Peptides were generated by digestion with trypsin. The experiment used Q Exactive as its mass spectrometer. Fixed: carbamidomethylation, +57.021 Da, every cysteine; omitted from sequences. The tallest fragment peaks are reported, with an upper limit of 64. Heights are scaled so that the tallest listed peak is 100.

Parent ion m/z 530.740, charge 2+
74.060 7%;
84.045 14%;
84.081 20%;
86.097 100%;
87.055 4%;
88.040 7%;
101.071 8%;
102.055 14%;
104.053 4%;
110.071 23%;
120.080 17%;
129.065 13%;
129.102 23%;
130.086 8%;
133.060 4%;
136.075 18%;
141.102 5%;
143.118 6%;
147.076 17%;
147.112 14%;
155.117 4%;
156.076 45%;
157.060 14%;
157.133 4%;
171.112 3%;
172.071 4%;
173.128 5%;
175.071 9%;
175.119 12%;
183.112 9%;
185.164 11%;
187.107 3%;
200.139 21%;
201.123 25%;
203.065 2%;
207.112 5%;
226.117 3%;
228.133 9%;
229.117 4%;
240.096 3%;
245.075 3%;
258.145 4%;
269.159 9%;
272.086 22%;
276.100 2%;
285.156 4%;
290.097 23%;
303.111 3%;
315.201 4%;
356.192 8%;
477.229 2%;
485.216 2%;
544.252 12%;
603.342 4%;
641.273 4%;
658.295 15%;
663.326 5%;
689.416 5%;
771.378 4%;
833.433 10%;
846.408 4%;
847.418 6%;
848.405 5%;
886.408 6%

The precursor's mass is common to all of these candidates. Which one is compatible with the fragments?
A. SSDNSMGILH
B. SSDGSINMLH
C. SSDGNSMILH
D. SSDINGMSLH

D, that is, SSDINGMSLH. Matched ions (b and y): 6 for A, 6 for B, 6 for C and 9 for D.

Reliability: very high, 99%
Peak labels: 86.10: immonium L/I; 156.08: y1; 201.12: SL internal; 290.10: b3; 110.07: immonium H; 272.09: b3-H2O; 200.14: IN-CO internal; 147.08: a2; 658.30: y6; 157.06: b2-H2O; 544.25: y5; 175.07: b2; 269.16: y2; 228.13: IN internal; 183.11: SL-H2O internal; 356.19: y3; 88.04: immonium D; 886.41: y8; 173.13: SL-CO internal; 641.27: y6-NH3; 172.07: NG internal; 229.12: DI internal; 104.05: immonium M; 771.38: y7; 285.16: ING internal; 87.06: immonium N; 303.11: NGM internal; 276.10: GMS internal; 203.07: SD internal